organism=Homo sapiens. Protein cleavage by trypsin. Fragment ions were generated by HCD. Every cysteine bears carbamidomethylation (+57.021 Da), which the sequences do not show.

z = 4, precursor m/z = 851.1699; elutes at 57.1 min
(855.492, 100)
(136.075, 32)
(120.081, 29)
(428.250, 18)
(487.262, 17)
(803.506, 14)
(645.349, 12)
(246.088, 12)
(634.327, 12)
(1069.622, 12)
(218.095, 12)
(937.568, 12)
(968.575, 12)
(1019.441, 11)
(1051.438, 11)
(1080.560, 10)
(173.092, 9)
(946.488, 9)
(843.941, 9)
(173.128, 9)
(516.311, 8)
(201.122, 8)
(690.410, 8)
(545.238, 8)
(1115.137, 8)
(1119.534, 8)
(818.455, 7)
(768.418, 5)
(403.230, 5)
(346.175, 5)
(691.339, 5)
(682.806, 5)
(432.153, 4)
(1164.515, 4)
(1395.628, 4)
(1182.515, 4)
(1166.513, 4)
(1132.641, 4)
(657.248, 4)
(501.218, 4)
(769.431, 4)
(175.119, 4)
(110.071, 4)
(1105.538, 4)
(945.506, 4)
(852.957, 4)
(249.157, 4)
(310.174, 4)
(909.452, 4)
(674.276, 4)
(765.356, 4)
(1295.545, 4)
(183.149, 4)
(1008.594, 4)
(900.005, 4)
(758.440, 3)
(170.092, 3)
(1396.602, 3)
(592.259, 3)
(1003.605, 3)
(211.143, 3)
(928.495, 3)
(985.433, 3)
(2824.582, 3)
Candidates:
  NMGEIEPTFYVTLYGTNADSQTLPLEIVER picked at isotope +1 (confidence 85%)
  anything else (confidence 15%)
Chemical formula: C151H234N36O51S
Theoretical neutral mass: 3399.6544 Da
Matched intensity: 59%
Observed mass: 3400.650 Da (M+1 peak)
Fragment annotation:
(855.492, 100) y7
(136.075, 32) immonium Y
(120.081, 29) immonium F
(428.250, 18) y7^2+
(487.262, 17) n/a
(803.506, 14) n/a
(645.349, 12) y5
(246.088, 12) b2
(634.327, 12) n/a
(1069.622, 12) y9
(218.095, 12) a2
(937.568, 12) n/a
(968.575, 12) y8
(1019.441, 11) b9
(1051.438, 11) n/a
(1080.560, 10) n/a
(173.092, 9) n/a
(946.488, 9) n/a
(843.941, 9) n/a
(173.128, 9) internal-VT-CO
(516.311, 8) y4
(201.122, 8) internal-VT
(690.410, 8) n/a
(545.238, 8) b5
(1115.137, 8) n/a
(1119.534, 8) n/a
(818.455, 7) n/a
(768.418, 5) n/a
(403.230, 5) y3
(346.175, 5) internal-PTF
(691.339, 5) n/a
(682.806, 5) n/a
(432.153, 4) b4
(1164.515, 4) b10-H2O
(1395.628, 4) n/a
(1182.515, 4) b10
(1166.513, 4) n/a
(1132.641, 4) n/a
(657.248, 4) b6-NH3
(501.218, 4) n/a
(769.431, 4) n/a
(175.119, 4) y1
(110.071, 4) n/a
(1105.538, 4) n/a
(945.506, 4) n/a
(852.957, 4) n/a
(249.157, 4) n/a
(310.174, 4) n/a
(909.452, 4) n/a
(674.276, 4) b6
(765.356, 4) n/a
(1295.545, 4) n/a
(183.149, 4) internal-LP-CO
(1008.594, 4) n/a
(900.005, 4) n/a
(758.440, 3) y6
(170.092, 3) n/a
(1396.602, 3) n/a
(592.259, 3) n/a
(1003.605, 3) n/a
(211.143, 3) internal-LP
(928.495, 3) n/a
(985.433, 3) n/a
(2824.582, 3) n/a